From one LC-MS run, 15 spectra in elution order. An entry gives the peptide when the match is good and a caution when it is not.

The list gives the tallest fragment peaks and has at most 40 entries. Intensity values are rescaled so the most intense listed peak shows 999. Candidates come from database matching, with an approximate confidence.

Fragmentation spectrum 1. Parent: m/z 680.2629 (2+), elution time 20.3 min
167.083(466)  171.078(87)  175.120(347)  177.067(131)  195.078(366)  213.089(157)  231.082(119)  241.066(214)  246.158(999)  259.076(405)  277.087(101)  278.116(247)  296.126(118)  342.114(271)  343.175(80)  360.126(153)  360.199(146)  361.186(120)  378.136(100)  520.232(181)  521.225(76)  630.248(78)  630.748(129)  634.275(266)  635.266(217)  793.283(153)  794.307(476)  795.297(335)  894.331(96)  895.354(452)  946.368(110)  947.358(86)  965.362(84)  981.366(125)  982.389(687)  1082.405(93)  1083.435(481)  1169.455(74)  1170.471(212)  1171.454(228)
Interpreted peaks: {"y1": 175.12, "y2": 246.16, "y3": 360.20, "y4": 520.23, "y5": 634.28, "y6": 794.31, "y7": 895.35, "y8": 982.39, "y9": 1083.44, "y10": 1170.47, "b2": 277.09, "b3": 378.14, "y3-NH3": 343.18, "y8-NH3": 965.36, "b2-CH4SO": 213.09, "b2-H2O": 259.08, "b3-H2O": 360.13}
Peptide call: (ac)-M(ox)STSTC(cam)NC(cam)NAR
Match probability: 0.90

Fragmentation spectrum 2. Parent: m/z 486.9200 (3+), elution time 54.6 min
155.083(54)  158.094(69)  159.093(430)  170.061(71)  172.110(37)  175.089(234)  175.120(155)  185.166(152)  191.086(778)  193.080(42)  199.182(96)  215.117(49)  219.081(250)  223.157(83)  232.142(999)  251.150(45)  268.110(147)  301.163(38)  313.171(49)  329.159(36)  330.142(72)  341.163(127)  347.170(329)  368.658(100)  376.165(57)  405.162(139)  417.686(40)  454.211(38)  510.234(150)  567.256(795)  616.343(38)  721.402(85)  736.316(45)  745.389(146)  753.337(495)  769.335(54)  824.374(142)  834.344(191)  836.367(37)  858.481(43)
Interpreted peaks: none made
Peptide call: no reliable match

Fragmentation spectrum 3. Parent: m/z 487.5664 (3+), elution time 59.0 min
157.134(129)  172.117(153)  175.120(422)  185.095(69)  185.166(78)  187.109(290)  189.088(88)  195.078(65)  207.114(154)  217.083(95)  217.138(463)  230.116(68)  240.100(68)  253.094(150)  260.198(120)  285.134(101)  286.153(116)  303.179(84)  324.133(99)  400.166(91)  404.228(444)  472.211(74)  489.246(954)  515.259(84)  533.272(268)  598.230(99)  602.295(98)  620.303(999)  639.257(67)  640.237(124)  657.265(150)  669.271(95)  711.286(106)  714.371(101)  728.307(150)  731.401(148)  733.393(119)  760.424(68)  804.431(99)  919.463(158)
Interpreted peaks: {"y1": 175.12, "y2": 303.18, "y3": 404.23, "y4": 533.27, "y5": 620.30, "y6": 733.39, "y7": 804.43, "y8": 919.46, "y10^2+": 602.30, "b5": 657.27, "b6": 728.31, "y2-NH3": 286.15, "y4-H2O": 515.26, "b2-H2O": 240.10, "b5-H2O": 639.26, "b5-NH3": 640.24, "b6-NH3": 711.29, "a2": 230.12, "int. SE-CO": 189.09, "int. SE": 217.08, "int. HD": 253.09, "int. FH": 285.13, "int. HDA": 324.13, "int. FHD": 400.17}
Peptide call: (ac)-NTFHDAISETQR
Match probability: 0.85

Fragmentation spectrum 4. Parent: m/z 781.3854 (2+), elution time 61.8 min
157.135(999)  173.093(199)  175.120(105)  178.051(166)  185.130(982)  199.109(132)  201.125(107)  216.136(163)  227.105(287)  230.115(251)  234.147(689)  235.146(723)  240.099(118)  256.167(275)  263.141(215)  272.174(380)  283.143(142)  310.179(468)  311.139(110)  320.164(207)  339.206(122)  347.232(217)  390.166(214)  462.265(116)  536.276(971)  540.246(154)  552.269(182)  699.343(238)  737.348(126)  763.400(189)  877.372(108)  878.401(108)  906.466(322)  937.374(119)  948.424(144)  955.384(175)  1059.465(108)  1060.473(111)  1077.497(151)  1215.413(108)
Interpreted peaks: none made
Peptide call: none found

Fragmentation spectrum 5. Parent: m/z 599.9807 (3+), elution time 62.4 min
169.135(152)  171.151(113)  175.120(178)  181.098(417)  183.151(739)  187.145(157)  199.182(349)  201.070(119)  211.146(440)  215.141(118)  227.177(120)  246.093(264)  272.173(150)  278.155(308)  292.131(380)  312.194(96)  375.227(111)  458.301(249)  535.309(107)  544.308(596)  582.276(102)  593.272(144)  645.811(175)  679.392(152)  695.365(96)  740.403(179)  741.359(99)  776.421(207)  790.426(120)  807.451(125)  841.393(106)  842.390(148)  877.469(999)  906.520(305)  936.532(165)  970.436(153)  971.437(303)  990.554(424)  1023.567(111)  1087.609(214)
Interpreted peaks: {"y2": 278.16, "y6": 740.40, "y8": 936.53, "y9": 1023.57, "b2": 246.09, "b11-H2O^2+": 645.81}
Peptide call: MNVK(fo)HHSPVYSVIMK
Match probability: 0.30

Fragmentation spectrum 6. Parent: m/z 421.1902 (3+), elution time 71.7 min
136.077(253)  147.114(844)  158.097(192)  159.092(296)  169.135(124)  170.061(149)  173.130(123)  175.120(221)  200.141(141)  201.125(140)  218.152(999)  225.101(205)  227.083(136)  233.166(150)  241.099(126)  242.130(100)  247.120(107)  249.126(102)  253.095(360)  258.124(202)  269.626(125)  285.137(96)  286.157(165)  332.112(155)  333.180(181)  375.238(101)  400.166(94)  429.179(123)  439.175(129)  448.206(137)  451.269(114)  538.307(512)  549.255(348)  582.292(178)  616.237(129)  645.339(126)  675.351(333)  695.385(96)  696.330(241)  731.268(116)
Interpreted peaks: {"y1": 147.11, "y2": 218.15, "y3": 333.18, "y4": 448.21, "y5": 549.26, "y6": 696.33, "b3": 429.18, "y2-H2O": 200.14, "y2-NH3": 201.13, "a2": 286.16, "int. DH-CO": 225.10, "int. FT": 249.13, "int. DH": 253.10, "int. HF": 285.14, "int. TDD": 332.11, "int. DHF": 400.17, "int. WDH": 439.18, "W immonium": 159.09}
Peptide call: (+26)-TWDHFTDDAK
Match probability: 0.90

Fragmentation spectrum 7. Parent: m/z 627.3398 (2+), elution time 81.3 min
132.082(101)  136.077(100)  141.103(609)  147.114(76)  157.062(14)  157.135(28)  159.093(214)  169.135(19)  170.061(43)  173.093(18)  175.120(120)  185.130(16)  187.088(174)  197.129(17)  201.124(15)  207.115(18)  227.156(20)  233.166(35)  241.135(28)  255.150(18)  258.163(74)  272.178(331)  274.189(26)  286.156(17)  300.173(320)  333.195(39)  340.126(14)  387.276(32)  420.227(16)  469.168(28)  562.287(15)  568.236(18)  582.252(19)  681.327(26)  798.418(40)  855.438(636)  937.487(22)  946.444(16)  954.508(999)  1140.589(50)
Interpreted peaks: {"y1": 175.12, "y2": 274.19, "y3": 387.28, "y7": 798.42, "y8": 855.44, "y9": 954.51, "y10": 1140.59, "b2": 300.17, "y9-NH3": 937.49, "y10-NH3^2+": 562.29, "a2": 272.18, "int. WV-CO": 258.16, "int. WV": 286.16, "int. GN(-nh3)GQ": 340.13, "W immonium": 159.09}
Peptide call: LWVGN(-nh3)GQEIVR
Match probability: 0.45
Also possible: LWVGNGQ(-nh3)EIVR (0.25)

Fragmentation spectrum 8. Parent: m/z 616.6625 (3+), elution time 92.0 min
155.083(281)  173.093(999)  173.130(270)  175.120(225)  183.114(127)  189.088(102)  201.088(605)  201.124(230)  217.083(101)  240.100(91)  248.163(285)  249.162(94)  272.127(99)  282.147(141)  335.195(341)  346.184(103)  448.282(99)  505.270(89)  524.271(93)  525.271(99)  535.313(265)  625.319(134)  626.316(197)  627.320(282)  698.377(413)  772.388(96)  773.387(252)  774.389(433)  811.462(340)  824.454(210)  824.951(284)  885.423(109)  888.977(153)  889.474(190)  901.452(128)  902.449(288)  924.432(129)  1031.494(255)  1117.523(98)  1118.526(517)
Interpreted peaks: {"y2": 248.16, "y3": 335.20, "y4": 448.28, "y5": 535.31, "y6": 698.38, "y7": 811.46, "y15^2+": 824.45, "y16^2+": 888.98, "b2": 201.09, "b3": 272.13, "a2": 173.09, "int. SL-CO": 173.13, "int. S(-h2o)I": 183.11, "int. ST": 189.09, "int. SL": 201.12, "y15^2+ isotope": 824.95, "y16^2+ isotope": 889.47}
Peptide call: AEAMRPAQS(-h2o)ILYSLSTK
Match probability: 0.80

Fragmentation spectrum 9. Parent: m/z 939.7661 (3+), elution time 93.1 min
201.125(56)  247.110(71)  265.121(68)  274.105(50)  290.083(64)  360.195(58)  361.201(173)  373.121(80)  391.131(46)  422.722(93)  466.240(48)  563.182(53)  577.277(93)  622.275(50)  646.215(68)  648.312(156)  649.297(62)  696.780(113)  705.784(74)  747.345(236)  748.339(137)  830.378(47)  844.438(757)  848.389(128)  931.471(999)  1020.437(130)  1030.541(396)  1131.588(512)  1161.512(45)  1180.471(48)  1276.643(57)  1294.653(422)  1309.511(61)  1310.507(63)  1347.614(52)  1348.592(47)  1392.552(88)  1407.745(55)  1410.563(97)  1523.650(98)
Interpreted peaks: {"y2": 361.20, "y4": 577.28, "y5": 648.31, "y7": 844.44, "y7^2+": 422.72, "y8": 931.47, "y8^2+": 466.24, "y9": 1030.54, "y10": 1131.59, "y11": 1294.65, "y12": 1407.75, "b6": 747.35, "b7": 848.39, "b9": 1020.44, "b10": 1180.47, "b11": 1309.51, "b12": 1410.56, "b12^2+": 705.78, "b13": 1523.65, "y11-H2O": 1276.64, "b7-H2O": 830.38, "b12-H2O": 1392.55, "b12-H2O^2+": 696.78, "int. VT": 201.13, "int. YT-H2O": 247.11, "int. YT": 265.12, "int. TGD": 274.11, "int. C(cam)E": 290.08, "int. C(cam)ET-H2O": 373.12, "int. C(cam)ET": 391.13, "b11 isotope": 1310.51}
Peptide call: (carb)-KMETDVTGDC(cam)ETLYTVSPVASEWR
Match probability: 0.60

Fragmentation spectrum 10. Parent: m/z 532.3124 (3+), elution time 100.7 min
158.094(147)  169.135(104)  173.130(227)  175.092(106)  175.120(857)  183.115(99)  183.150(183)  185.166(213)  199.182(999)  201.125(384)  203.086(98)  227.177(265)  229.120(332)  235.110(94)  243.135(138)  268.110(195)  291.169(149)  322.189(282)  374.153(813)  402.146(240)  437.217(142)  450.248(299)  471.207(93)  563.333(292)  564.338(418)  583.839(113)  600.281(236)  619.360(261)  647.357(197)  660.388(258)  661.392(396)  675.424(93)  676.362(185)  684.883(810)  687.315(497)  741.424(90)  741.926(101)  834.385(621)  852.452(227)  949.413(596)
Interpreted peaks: none made
Peptide call: none found

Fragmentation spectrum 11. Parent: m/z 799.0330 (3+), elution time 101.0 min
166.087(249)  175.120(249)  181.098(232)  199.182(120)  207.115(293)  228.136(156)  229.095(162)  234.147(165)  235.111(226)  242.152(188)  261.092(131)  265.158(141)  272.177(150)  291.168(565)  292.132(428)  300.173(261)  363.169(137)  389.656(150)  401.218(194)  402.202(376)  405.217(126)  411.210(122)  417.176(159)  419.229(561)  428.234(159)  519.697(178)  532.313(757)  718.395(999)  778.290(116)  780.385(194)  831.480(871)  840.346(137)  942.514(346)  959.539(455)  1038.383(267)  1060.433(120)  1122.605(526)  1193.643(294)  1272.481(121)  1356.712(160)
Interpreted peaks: {"y2": 234.15, "y3": 291.17, "y4": 419.23, "y5": 532.31, "y6": 718.40, "y7": 831.48, "y8": 959.54, "y9": 1122.61, "y10": 1193.64, "y11": 1356.71, "b2": 229.10, "b6^2+": 389.66, "b8": 1038.38, "b8^2+": 519.70, "b10": 1272.48, "y4-H2O": 401.22, "y4-NH3": 402.20, "y8-NH3": 942.51, "int. YA-CO": 207.12, "int. YA": 235.11, "int. QL": 242.15, "int. ME": 261.09, "int. LW-CO": 272.18, "int. YQ": 292.13, "int. LW": 300.17, "int. AYQ": 363.17, "int. YQL": 405.22, "int. QLW": 428.23}
Peptide call: NNKM(ox)NC(cam)MEYAYQLWLQGSK via the M+1 peak
Match probability: 0.95

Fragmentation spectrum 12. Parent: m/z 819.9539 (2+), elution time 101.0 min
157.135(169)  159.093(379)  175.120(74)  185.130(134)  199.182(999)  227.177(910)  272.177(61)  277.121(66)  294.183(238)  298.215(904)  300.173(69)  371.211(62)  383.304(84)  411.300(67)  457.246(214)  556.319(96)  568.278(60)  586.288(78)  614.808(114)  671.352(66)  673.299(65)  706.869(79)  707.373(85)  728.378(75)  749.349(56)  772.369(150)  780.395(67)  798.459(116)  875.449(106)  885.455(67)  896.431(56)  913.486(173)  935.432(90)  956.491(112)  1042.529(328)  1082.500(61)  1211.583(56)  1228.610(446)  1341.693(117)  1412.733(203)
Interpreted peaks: {"y2": 294.18, "y3": 457.25, "y4": 556.32, "y6": 798.46, "y7": 913.49, "y8": 1042.53, "y9": 1228.61, "y9^2+": 614.81, "y10": 1341.69, "y10^2+": 671.35, "y11": 1412.73, "y11^2+": 706.87, "b2": 227.18, "b3": 298.22, "b4": 411.30, "y9-NH3": 1211.58, "a2": 199.18, "a4": 383.30, "int. IA-CO": 157.14, "int. IA": 185.13, "int. LW-CO": 272.18, "int. LW": 300.17, "int. ALW": 371.21, "W immonium": 159.09, "y11^2+ isotope": 707.37}
Peptide call: LIALWEN(deam)NKVYFK
Match probability: 0.95
Also possible: LIALWENN(deam)KVYFK (0.05)

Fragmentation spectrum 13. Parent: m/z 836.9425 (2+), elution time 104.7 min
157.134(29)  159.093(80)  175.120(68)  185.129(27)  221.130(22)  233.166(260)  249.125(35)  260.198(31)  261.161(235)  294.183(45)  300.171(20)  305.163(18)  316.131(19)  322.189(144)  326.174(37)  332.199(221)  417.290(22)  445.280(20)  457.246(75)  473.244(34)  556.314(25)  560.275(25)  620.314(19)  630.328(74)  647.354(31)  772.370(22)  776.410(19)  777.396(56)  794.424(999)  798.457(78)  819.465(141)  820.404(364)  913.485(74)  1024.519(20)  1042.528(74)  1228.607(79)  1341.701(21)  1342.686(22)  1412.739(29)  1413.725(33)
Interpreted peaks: {"y2": 294.18, "y3": 457.25, "y4": 556.31, "y6": 798.46, "y7": 913.49, "y8": 1042.53, "y9": 1228.61, "y10": 1341.70, "y11": 1412.74, "b2": 261.16, "b3": 332.20, "b4": 445.28, "y8-H2O": 1024.52, "a2": 233.17, "a4": 417.29, "W immonium": 159.09}
Peptide call: FIALWEN(deam)NKVYFK
Match probability: 0.98

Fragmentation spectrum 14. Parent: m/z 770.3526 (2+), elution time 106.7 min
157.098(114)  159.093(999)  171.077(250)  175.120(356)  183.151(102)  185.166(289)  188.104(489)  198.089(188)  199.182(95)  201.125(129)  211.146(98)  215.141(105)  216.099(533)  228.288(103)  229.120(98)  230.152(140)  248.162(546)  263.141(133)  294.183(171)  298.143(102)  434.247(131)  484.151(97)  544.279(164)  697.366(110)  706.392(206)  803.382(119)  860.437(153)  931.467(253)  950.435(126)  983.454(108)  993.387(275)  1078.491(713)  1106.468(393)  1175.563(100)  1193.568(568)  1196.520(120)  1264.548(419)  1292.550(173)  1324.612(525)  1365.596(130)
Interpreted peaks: none made
Peptide call: unidentified

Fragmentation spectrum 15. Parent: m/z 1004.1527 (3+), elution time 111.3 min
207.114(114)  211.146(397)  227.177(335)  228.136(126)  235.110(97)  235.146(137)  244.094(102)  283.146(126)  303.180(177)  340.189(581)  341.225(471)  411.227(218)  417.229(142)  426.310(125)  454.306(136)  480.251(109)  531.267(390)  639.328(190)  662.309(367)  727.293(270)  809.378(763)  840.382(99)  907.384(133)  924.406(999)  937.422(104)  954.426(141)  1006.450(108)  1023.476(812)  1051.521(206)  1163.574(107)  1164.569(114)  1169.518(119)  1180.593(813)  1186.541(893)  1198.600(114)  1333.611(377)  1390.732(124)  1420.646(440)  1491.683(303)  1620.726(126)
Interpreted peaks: {"y2": 303.18, "y4": 531.27, "y5": 662.31, "y6": 809.38, "y7": 924.41, "y8": 1023.48, "y9": 1186.54, "y10": 1333.61, "y11": 1420.65, "y12": 1491.68, "y13": 1620.73, "b2": 227.18, "b3": 341.23, "b4": 454.31, "b10": 1180.59, "b11^2+": 639.33, "b12": 1390.73, "y7-NH3": 907.38, "y8-NH3": 1006.45, "y9-NH3": 1169.52, "b10-NH3": 1163.57, "a4": 426.31, "int. SF-CO": 207.11, "int. PL": 211.15, "int. LN": 228.14, "int. SF": 235.11, "int. EPL": 340.19, "int. PLEA": 411.23, "b10-NH3 isotope": 1164.57}
Peptide call: LLNIKND(-h2o)EEEPLEASFYVDFMNNQR
Match probability: 0.40
Also possible: LLNIKNDE(-h2o)EEPLEASFYVDFMNNQR (0.15); LLNIKNDEE(-h2o)EPLEASFYVDFMNNQR (0.15); LLNIKNDEEE(-h2o)PLEASFYVDFMNNQR (0.15)

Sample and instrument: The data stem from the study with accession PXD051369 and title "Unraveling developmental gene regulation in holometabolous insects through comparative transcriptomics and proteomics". The sample originates from Bombyx mori. Conditions of this sample: material: whole animal; time: egg, freshly laid (white); stage: egg. Proteins were subjected to digestion with trypsin. How were the spectra acquired? On Orbitrap Exploris 480, using HCD.